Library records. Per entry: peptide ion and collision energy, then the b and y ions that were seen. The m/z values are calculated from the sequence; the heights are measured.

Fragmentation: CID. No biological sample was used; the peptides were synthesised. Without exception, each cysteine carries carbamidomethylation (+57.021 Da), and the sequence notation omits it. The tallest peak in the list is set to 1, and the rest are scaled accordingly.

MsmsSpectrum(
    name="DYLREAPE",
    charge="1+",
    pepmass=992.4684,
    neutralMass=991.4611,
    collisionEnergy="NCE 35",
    mzs=[877.44, 748.36, 677.33, 548.28, 714.38, 845.42, 601.29],
    intensities=[1.000, 0.130, 0.090, 0.060, 0.040, 0.040, 0.020],
    ion=["y7", "b6", "b5", "b4", "y6", "b7", "y5"]
)

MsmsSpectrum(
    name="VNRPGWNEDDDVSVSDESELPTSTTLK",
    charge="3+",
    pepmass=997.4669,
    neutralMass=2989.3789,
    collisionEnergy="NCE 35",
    mzs=[747.42, 1122.49, 860.51, 1065.95, 1407.68, 1076.58, 957.91, 792.36, 893.39, 989.55, 1397.61, 1320.65, 699.31, 1205.63, 835.87, 1298.54, 742.82, 1422.64, 1593.79, 650.37, 797.40, 1583.71, 462.29, 549.32, 1068.49, 1265.05, 1315.58, 1484.64, 1506.75, 361.24, 370.22, 538.80, 710.37, 824.42, 953.46, 961.96, 1183.51, 1221.54, 1311.09, 660.83, 846.93, 1171.01],
    intensities=[1.000, 0.570, 0.350, 0.240, 0.230, 0.220, 0.190, 0.130, 0.110, 0.110, 0.110, 0.100, 0.090, 0.080, 0.060, 0.060, 0.050, 0.050, 0.050, 0.040, 0.040, 0.040, 0.030, 0.030, 0.030, 0.030, 0.030, 0.030, 0.030, 0.020, 0.020, 0.020, 0.020, 0.020, 0.020, 0.020, 0.020, 0.020, 0.020, 0.010, 0.010, 0.010],
    ion=["y7", "b20^2", "y8", "b19^2", "y13", "y10", "b17^2", "b14^2", "b16^2", "y9", "b12", "y12", "b12^2", "y11", "b15^2", "b11", "b13^2", "b26^2", "y15", "y6", "y15^2", "b14", "y4", "y5", "b9", "b23^2", "b24^2", "b13", "y14", "y3", "b3", "y10^2", "b6", "b7", "b8", "y18^2", "b10", "b22^2", "y24^2", "y12^2", "y16^2", "b21^2"]
)

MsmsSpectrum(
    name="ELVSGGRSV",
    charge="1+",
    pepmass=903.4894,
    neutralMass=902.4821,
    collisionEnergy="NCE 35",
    mzs=[774.45, 699.38, 786.41, 562.29, 475.26, 661.36, 429.23, 342.20, 418.24, 543.28],
    intensities=[1.000, 0.570, 0.400, 0.080, 0.060, 0.050, 0.030, 0.020, 0.020, 0.020],
    ion=["y8", "b7", "b8", "y6", "y5", "y7", "b4", "b3", "y4", "b6"]
)

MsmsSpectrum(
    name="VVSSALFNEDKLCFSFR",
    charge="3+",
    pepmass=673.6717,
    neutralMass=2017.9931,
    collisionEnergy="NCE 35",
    mzs=[910.94, 788.38, 732.36, 823.90, 867.42, 556.29, 658.31, 557.33, 716.32, 960.47, 199.14, 595.81, 652.35, 849.41, 409.22, 444.25, 536.77, 805.90],
    intensities=[1.000, 0.130, 0.110, 0.050, 0.050, 0.040, 0.040, 0.030, 0.030, 0.030, 0.020, 0.020, 0.020, 0.020, 0.010, 0.010, 0.010, 0.010],
    ion=["y15^2", "y12^2", "b13^2", "y13^2", "y14^2", "y4", "y10^2", "b6", "y5", "y16^2", "b2", "b11^2", "b12^2", "b15^2", "y3", "b5", "y8^2", "b14^2"]
)

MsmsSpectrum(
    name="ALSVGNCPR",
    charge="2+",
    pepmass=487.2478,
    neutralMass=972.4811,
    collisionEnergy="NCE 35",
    mzs=[603.27, 395.19, 789.37, 702.32, 272.16, 185.13, 546.25, 432.20, 371.23, 428.25, 451.73, 542.29, 273.63],
    intensities=[1.000, 0.910, 0.880, 0.350, 0.340, 0.210, 0.170, 0.120, 0.110, 0.050, 0.050, 0.040, 0.020],
    ion=["y5", "y7^2", "y7", "b7", "b3", "b2", "y4", "y3", "b4", "b5", "y8^2", "b6", "y4^2"]
)

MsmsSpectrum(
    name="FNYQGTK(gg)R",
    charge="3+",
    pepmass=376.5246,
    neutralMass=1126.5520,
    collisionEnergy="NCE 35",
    mzs=[433.73, 352.20, 425.18, 490.75, 262.12, 575.33, 288.17, 417.26, 259.66, 175.12, 518.30, 553.24, 703.38, 209.13, 610.26],
    intensities=[1.000, 0.690, 0.630, 0.580, 0.500, 0.270, 0.250, 0.170, 0.070, 0.060, 0.060, 0.040, 0.030, 0.020, 0.020],
    ion=["y6^2", "y5^2", "b3", "y7^2", "b2", "y4", "y4^2", "y2", "y3^2", "y1", "y3", "b4", "y5", "y2^2", "b5"]
)

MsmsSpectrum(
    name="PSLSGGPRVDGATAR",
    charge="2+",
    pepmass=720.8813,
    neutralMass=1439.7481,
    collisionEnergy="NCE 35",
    mzs=[966.50, 475.26, 1266.64, 689.36, 628.84, 590.29, 528.78, 672.35, 1094.56, 572.30, 752.40, 851.47, 246.16, 347.20, 471.76, 483.75, 500.27, 598.31, 633.83, 1023.52, 1195.61, 298.18, 385.21],
    intensities=[1.000, 0.810, 0.110, 0.090, 0.070, 0.060, 0.040, 0.040, 0.040, 0.030, 0.030, 0.030, 0.020, 0.020, 0.020, 0.020, 0.020, 0.020, 0.020, 0.020, 0.020, 0.010, 0.010],
    ion=["b10", "y5", "b14", "y7", "y13^2", "y6", "y11^2", "y14^2", "b12", "y12^2", "b8", "b9", "y2", "y3", "y9^2", "b10^2", "y10^2", "b13^2", "b14^2", "b11", "b13", "b3", "b4"]
)

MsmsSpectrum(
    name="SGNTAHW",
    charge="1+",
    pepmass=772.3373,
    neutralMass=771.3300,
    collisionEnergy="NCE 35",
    mzs=[568.25, 342.16, 413.19, 514.24, 628.28, 431.19, 685.31],
    intensities=[1.000, 0.550, 0.150, 0.060, 0.050, 0.030, 0.010],
    ion=["b6", "y2", "y3", "y4", "y5", "b5", "y6"]
)

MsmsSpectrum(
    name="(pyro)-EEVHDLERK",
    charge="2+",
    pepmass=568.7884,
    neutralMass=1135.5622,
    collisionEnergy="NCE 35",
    mzs=[660.37, 399.22, 448.75, 592.24, 545.34, 477.21, 495.74, 834.36, 303.21, 432.26, 705.32, 797.43, 417.69, 990.46],
    intensities=[1.000, 0.810, 0.790, 0.790, 0.780, 0.510, 0.500, 0.430, 0.320, 0.200, 0.190, 0.150, 0.110, 0.110],
    ion=["y5", "y6^2", "y7^2", "b5", "y4", "b4", "b8^2", "b7", "y2", "y3", "b6", "y6", "b7^2", "b8"]
)

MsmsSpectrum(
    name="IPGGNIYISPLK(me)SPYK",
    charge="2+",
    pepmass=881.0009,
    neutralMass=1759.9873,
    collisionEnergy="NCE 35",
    mzs=[824.46, 933.54, 1209.69, 775.93, 1046.62, 846.51, 828.46, 715.38, 1354.77, 747.42, 439.23, 407.23, 915.49, 494.26, 1267.74, 807.95, 1322.77, 552.31, 636.37, 677.89, 1550.86, 718.91, 726.42, 310.18, 325.19, 661.89, 749.46, 1125.63, 1614.89, 523.82, 605.35, 1012.55, 1436.81],
    intensities=[1.000, 0.360, 0.300, 0.280, 0.240, 0.230, 0.140, 0.130, 0.130, 0.120, 0.100, 0.080, 0.080, 0.070, 0.070, 0.060, 0.060, 0.050, 0.050, 0.050, 0.050, 0.040, 0.030, 0.020, 0.020, 0.020, 0.020, 0.020, 0.020, 0.010, 0.010, 0.010, 0.010],
    ion=["y15^2", "y8", "y10", "y14^2", "y9", "y7", "b8", "b7", "b13", "y13^2", "b5", "y3", "b9", "y4", "b12", "b15^2", "y11", "b6", "y5", "b13^2", "y14", "y12^2", "b14^2", "y2", "b4", "y11^2", "y6", "b11", "b15", "y9^2", "y10^2", "b10", "y12"]
)

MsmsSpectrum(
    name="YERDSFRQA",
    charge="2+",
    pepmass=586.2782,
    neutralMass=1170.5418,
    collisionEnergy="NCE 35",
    mzs=[440.23, 477.73, 608.32, 564.24, 723.34, 541.75, 521.28, 798.34, 449.21, 293.11, 504.75, 374.21, 651.27, 954.44, 218.11],
    intensities=[1.000, 0.910, 0.710, 0.670, 0.300, 0.260, 0.150, 0.150, 0.120, 0.080, 0.080, 0.060, 0.060, 0.040, 0.020],
    ion=["y7^2", "b7^2", "y5", "b4", "y6", "b8^2", "y4", "b6", "b3", "b2", "y8^2", "y3", "b5", "b7", "y2"]
)

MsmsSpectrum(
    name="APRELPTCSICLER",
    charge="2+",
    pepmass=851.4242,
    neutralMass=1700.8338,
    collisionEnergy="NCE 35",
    mzs=[1135.52, 767.38, 1527.73, 1248.61, 1377.65, 1125.57, 567.32, 454.24, 777.39, 815.91, 1038.47, 568.27, 577.28, 1012.49, 325.20, 765.43, 937.42, 1398.69, 925.46, 1285.60, 417.25, 690.36, 643.30, 463.23, 506.75, 563.29, 764.37, 304.16, 383.22, 699.85],
    intensities=[1.000, 0.590, 0.360, 0.310, 0.300, 0.170, 0.160, 0.130, 0.120, 0.080, 0.080, 0.070, 0.070, 0.070, 0.060, 0.060, 0.060, 0.060, 0.050, 0.050, 0.040, 0.040, 0.030, 0.020, 0.020, 0.020, 0.020, 0.010, 0.010, 0.010],
    ion=["y9", "y12^2", "b13", "y10", "y11", "b10", "b5", "b4", "y6", "y13^2", "y8", "y9^2", "y4", "b9", "b3", "b7", "y7", "b12", "b8", "b11", "y3", "y5", "b11^2", "b8^2", "b9^2", "b10^2", "b13^2", "y2", "b7^2", "b12^2"]
)

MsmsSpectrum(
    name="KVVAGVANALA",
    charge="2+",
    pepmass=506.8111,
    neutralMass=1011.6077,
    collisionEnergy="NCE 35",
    mzs=[462.29, 405.75, 810.48, 459.26, 554.37, 686.38, 327.24, 370.23, 398.28, 203.14, 625.40, 615.35, 455.30, 739.45, 923.57, 558.32, 388.22, 228.17, 785.45, 274.18, 313.21],
    intensities=[1.000, 0.500, 0.500, 0.360, 0.350, 0.230, 0.120, 0.090, 0.090, 0.080, 0.080, 0.070, 0.060, 0.060, 0.060, 0.050, 0.040, 0.030, 0.030, 0.020, 0.020],
    ion=["b10^2", "b9^2", "b9", "y5", "b6", "y8", "b3", "b8^2", "b4", "y2", "b7", "y7", "b5", "b8", "b10", "y6", "y4", "b2", "y9", "y3", "b7^2"]
)